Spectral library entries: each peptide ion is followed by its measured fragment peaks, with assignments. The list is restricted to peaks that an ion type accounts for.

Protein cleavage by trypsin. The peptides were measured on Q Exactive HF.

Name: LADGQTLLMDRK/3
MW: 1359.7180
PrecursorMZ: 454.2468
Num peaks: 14
101.071 22 Imm-Q
129.102 16 y1-H2O
130.086 12 y1-NH3
157.133 96 a2
173.056 19 internal-DG
185.129 38 b2
186.088 36 internal-GQ
187.071 21 internal-AD
303.213 48 y2
418.242 17 y3
549.279 61 y4
662.362 100 y5
775.450 20 y6
876.489 47 y7
Match confidence: 99%

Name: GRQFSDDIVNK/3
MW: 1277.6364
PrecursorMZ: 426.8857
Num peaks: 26
120.081 100 Imm-F
129.102 36 y1-H2O
130.086 12 y1-NH3
147.112 23 y1
185.055 4 internal-SD-H2O
197.103 15 b2-NH3
201.123 14 internal-DI-CO
203.066 6 internal-SD
214.131 22 b2
229.118 4 internal-DI
243.145 11 y2-H2O
244.128 15 y2-NH3
261.155 44 y2
314.191 6 a3
318.095 3 internal-SDD
342.188 28 b3
344.142 5 internal-DDI
360.223 37 y3
461.260 6 a4
473.305 10 y4
489.253 20 b4
588.331 6 y5
691.318 5 b6
703.355 5 y6
788.328 4 b7-H2O
806.338 16 b7
Match confidence: 99%

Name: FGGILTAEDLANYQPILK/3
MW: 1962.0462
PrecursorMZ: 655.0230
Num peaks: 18
136.075 54 Imm-Y
147.113 19 y1
173.091 13 internal-TA
183.148 10 internal-PI-CO
205.098 17 b2
211.143 36 internal-PI
228.135 10 internal-GGI
260.197 49 y2
262.117 19 b3
316.115 16 internal-AED
347.208 32 a4
375.205 12 b4
470.333 100 y4
581.367 17 y5-NH3
761.450 16 y6
875.485 34 y7
904.439 18 b9
946.522 11 y8
Match confidence: 99%